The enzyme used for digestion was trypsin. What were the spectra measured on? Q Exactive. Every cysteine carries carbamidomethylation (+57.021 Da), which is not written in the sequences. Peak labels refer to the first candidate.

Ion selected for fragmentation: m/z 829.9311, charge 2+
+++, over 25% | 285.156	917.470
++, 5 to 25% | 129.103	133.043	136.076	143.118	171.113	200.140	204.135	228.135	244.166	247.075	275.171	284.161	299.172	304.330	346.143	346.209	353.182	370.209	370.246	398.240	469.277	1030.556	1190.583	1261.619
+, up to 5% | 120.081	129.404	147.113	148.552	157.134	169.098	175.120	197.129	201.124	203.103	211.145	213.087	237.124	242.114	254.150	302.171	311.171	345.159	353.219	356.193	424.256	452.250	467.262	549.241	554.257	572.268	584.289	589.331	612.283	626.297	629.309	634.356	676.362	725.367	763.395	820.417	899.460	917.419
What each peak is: 147.113 y1 +K, 204.135 y2 +G, 275.171 y3 +A, 346.209 y4 +A, 589.331 y7 +GSV, 676.362 y8 +S, 763.395 y9 +S, 820.417 y10 +G, 917.470 y11 +P, 1030.556 y12 +L, 1190.583 y13 +C, 1261.619 y14 +A, 171.113 b2 +AV, 285.156 b3 +N, 398.240 b4 +L, 469.277 b5 +A, 629.309 b6 +C, 129.103 y1-18, 899.460 y11-18, 452.250 b5-17, 612.283 b6-17, 725.367 b7-17, 143.118 a2, 370.246 a4, 200.140 int(NL-28), 211.145 int(LP), 228.135 int(NL), 242.114 int(PGS), 299.172 int(NLA), 345.159 int(LAC), 133.043 imm C(cam)
Best candidate: AVNLACLPGSSGSVAAGK, confident, 99%
Molecular formula: C69H119N21O24S
Calculated monoisotopic mass: 1657.8458 Da
Precursor error: +1.1 ppm
Explained intensity: 73%
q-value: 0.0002
Precursor neutral mass: 1657.848 Da
Order taken from the database: A1-V2, G12-V14